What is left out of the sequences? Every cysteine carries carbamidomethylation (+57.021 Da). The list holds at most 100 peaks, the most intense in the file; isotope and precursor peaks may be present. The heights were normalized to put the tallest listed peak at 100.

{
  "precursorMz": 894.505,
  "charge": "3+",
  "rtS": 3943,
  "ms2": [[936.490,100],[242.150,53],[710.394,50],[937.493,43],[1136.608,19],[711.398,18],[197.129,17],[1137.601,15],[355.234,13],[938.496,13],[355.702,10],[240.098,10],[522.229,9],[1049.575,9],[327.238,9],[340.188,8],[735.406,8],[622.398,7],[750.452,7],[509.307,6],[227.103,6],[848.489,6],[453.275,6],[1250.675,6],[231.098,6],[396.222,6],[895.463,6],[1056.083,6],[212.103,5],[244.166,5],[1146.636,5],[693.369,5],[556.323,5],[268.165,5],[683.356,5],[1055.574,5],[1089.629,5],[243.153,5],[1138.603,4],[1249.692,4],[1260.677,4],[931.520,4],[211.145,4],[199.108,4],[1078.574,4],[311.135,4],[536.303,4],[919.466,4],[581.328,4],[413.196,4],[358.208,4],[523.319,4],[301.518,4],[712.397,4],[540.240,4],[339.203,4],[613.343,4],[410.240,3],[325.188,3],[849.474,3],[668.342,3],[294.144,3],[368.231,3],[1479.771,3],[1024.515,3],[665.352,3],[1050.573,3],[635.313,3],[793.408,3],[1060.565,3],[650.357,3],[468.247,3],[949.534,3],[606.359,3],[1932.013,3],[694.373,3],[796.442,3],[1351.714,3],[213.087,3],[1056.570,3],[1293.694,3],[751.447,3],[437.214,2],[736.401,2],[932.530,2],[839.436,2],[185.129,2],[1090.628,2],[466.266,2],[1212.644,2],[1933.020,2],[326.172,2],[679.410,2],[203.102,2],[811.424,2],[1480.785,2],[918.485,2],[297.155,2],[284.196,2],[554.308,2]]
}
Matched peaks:
y5 556.323
y6 613.343
y7 710.394
y7²⁺ 355.702
y8 839.436
y9 936.490
y10 1049.575
y11 1136.608
y12 1249.692
y14 1479.771
b3 242.150
b4 355.234
b6 523.319
b7 622.398
b8 679.410
b9 750.452
b12 1089.629
y7-NH3 693.369
y9-H2O 918.485
y9-NH3 919.466
a4 327.238
PE-CO internal 199.108
TE-CO internal 203.102
LP internal 211.145
GPG internal 212.103
TE-H2O internal 213.087
PE internal 227.103
TE internal 231.098
PAV internal 268.165
AVL internal 284.196
PAVG internal 325.188
GAPL internal 339.203
PLE internal 340.188
PAVGA internal 396.222
PGPGQ internal 437.214
PLEITE internal 683.356
b3 13C 243.153
y7-NH3 13C 694.373
y7 13C 711.398
y7 13C2 712.397
y9 13C 937.493
y9 13C2 938.496
y10 13C 1050.573
b12 13C 1090.628
y14 13C 1480.785
Candidate sequences:
#1 AAVLPAVGAPLEITEISLPEPGPGQVR: very high, 99%
Modifications: none
Elemental formula: C121H201N31O37
Theoretical neutral mass: 2680.4800 Da
Backbone bonds with an ion: 16 of 26
Species: Streptomyces peucetius
Measured neutral mass: 2680.493 Da
Order not shown by the fragments: A1-V3, P5-A6, P10-E12, T14-E15, P23-R27

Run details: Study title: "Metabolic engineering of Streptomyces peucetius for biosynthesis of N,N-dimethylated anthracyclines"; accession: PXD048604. The sample was sourced from Streptomyces peucetius subsp. caesius. Protein cleavage by trypsin. Mass spectrometer Q Exactive HF, fragmentation HCD.